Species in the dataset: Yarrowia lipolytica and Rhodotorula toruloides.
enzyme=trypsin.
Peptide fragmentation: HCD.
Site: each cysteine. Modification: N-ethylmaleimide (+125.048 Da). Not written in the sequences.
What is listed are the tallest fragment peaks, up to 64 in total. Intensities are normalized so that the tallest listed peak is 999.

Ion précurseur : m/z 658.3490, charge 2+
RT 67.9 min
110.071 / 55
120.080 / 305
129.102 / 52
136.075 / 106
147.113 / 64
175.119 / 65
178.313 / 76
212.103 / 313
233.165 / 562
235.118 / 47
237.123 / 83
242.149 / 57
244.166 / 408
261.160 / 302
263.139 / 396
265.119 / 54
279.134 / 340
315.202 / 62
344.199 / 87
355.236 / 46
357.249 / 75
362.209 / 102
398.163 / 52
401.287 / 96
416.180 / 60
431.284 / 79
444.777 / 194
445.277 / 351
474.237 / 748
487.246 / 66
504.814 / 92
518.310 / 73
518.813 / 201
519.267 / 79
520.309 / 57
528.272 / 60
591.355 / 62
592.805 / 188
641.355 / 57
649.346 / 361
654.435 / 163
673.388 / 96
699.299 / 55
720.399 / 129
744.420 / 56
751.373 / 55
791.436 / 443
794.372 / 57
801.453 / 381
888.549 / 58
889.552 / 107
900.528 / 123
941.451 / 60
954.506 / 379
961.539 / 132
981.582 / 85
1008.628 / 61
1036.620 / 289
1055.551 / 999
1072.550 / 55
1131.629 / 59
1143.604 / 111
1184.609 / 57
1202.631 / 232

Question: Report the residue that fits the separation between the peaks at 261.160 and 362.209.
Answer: Delta = 101.049; match: threonine (T) (residue mass 101.048).

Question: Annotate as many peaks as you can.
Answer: 120.080 (imm. F) | 129.102 (y1-H2O) | 136.075 (imm. Y) | 147.113 (y1) | 233.165 (a2) | 237.123 (internal-TY-CO) | 244.166 (y2) | 261.160 (b2) | 265.119 (internal-TY) | 344.199 (b3-H2O) | 357.249 (y3) | 362.209 (b3) | 519.267 (y9-H2O++) | 520.309 (y4) | 528.272 (y9++) | 591.355 (y5) | 592.805 (y10-H2O++) | 649.346 (parent-H2O++) | 720.399 (y6) | 791.436 (y7) | 941.451 (b8-H2O) | 954.506 (y8) | 1055.551 (y9) | 1072.550 (b9) | 1184.609 (y10-H2O) | 1202.631 (y10)

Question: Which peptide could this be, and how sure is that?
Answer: {"IFTYAEAYLPK": "99%"}

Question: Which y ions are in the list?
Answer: y1, y2, y3, y4, y5, y6, y7, y8, y9 and y10.